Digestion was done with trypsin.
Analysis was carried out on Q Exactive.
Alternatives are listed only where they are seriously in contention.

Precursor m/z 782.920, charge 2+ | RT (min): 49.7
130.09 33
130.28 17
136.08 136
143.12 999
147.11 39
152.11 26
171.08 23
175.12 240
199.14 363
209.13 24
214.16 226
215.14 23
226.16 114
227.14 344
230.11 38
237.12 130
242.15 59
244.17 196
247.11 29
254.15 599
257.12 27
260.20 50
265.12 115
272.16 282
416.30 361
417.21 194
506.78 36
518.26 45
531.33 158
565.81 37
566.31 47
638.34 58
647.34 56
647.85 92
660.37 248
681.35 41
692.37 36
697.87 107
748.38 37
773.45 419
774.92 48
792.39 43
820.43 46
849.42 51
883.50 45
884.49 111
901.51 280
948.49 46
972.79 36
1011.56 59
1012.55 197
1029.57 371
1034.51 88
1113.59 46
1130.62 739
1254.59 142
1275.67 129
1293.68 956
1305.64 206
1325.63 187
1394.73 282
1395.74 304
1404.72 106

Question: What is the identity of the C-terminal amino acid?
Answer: R, arginine.

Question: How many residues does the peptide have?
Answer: Its length is 12 residues.

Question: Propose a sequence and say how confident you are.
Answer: (+57.02)-LTYTQQLEDLKR (confidence 85%)

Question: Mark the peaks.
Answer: 136.08 is immonium Y, 143.12 is a1, 175.12 is y1, 214.16 is int(QL-CO), 230.11 is int(TQ), 237.12 is int(TY-CO), 242.15 is int(QL), 244.17 is a2, 247.11 is int(TY-H2O), 254.15 is b2-H2O, 257.12 is int(QQ), 265.12 is int(TY), 272.16 is b2, 416.30 is y3, 417.21 is b3-H2O, 518.26 is b4-H2O, 531.33 is y4, 565.81 is y9^2+, 566.31 is y9^2+ iso1, 638.34 is y10-H2O^2+, 647.34 is y10^2+, 660.37 is y5, 697.87 is y11^2+, 773.45 is y6, 792.39 is b6, 883.50 is y7-H2O, 884.49 is y7-NH3, 901.51 is y7, 1011.56 is y8-H2O, 1012.55 is y8-NH3, 1029.57 is y8, 1034.51 is b8, 1113.59 is y9-NH3, 1130.62 is y9, 1275.67 is y10-H2O, 1293.68 is y10, 1394.73 is y11, 1395.74 is y11 iso1

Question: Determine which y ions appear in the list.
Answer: y1, y3, y4, y5, y6, y7, y8, y9, y10 and y11.

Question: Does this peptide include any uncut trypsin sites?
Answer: Cleavage did not occur after K11; the total is 1.

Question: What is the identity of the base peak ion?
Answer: The ion a1 accounts for m/z 143.12: the first residue (L), charge 1+, minus CO.

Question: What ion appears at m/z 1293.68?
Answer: m/z 1293.68 is due to y10, that is, the last 10 residues (YTQQLEDLKR), charge 1+.